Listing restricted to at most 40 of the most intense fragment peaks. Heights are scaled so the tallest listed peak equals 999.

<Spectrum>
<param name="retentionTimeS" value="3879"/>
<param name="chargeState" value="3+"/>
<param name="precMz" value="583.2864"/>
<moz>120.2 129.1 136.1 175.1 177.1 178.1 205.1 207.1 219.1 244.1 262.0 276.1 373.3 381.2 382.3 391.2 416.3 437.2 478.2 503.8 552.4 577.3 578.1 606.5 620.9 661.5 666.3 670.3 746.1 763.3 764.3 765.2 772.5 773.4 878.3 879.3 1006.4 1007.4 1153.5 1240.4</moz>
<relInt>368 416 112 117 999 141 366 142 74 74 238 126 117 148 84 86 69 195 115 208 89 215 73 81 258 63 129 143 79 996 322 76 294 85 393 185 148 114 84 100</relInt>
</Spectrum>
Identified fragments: 175.1 is y1 +R, 437.2 is y3 +YV, 219.1 is y3++, 552.4 is y4 +D, 666.3 is y5 +N, 763.3 is y6 +P, 878.3 is y7 +D, 1006.4 is y8 +K, 503.8 is y8++, 1153.5 is y9 +F, 1240.4 is y10 +S, 620.9 is y10++, 670.3 is y11++ +V, 772.5 is y13++ +GF, 205.1 is b2 +GF, 262.0 is b3 +G, 661.5 is y11-H2O++, 244.1 is b3-H2O, 391.2 is b4-H2O, 177.1 is a2, 381.2 is a4, 120.2 is immonium F, 136.1 is immonium Y, 764.3 is y6 M+1, 879.3 is y7 M+1, 1007.4 is y8 M+1
Match: GFGFVSFKDPNDYVR 99%
Modified residues: none | Formula: C82H114N20O23 | Calculated mass: 1746.8366 Da | Matched intensity: 78% | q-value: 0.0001 | Protein match: RNA-binding protein 42 (rbm42.L, A1L2K5) | Protein positions: 328-342 | Species: Xenopus laevis | Observed mass: 1746.837 Da

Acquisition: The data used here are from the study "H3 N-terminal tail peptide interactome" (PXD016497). Sampled organism(s): Xenopus laevis. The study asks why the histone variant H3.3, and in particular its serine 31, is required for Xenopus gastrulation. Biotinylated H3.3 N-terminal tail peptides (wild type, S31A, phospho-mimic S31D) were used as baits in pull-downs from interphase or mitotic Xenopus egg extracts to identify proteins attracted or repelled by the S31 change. Sample details: material: egg extract; extract: biotinylated H3.3 N-terminal tail peptide pull-down, streptavidin beads. Protease: trypsin. Instrument: Orbitrap Fusion, HCD. MS2 resolution: low (0.5 m/z tolerance).